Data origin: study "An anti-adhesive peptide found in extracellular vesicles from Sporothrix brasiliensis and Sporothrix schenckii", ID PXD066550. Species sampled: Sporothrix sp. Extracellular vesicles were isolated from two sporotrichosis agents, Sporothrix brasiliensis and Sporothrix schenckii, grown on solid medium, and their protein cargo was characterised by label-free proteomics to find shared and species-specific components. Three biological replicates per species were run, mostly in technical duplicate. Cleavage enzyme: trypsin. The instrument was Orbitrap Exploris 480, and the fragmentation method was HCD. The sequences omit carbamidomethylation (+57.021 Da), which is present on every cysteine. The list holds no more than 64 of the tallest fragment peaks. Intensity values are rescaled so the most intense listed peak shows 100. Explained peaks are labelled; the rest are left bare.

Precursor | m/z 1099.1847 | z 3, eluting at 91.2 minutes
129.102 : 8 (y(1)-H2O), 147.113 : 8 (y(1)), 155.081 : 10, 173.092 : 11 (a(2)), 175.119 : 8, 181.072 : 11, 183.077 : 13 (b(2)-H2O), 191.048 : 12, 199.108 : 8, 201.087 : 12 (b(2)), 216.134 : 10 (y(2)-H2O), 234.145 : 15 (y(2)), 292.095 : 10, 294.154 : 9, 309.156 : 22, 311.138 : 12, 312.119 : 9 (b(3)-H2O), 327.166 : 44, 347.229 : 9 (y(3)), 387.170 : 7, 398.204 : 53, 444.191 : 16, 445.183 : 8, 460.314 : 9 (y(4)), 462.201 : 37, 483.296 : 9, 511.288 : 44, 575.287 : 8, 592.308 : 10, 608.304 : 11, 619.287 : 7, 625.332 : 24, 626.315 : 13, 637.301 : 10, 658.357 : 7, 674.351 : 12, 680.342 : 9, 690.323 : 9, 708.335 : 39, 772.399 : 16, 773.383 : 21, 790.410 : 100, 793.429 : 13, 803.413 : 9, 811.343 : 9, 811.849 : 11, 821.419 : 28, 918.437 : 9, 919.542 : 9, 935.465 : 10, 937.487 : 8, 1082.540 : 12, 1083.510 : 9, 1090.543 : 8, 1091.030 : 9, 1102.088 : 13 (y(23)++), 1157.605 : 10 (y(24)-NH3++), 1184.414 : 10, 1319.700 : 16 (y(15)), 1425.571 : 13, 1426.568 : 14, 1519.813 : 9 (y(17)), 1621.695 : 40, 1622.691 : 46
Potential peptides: {"EAESCDCLQGFQITHSLGGGTGAGMGTLLISK": "90%"}
Theoretical neutral mass: 3294.5319 Da
Share of listed intensity explained: 15%
Backbone bonds with an ion: 8 of 31
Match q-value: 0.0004
Measured neutral mass: 3294.532 Da
Order not fixed by the main ion series: E1-A2, E3-Q9, G10-H15, S16-L17, G18-L28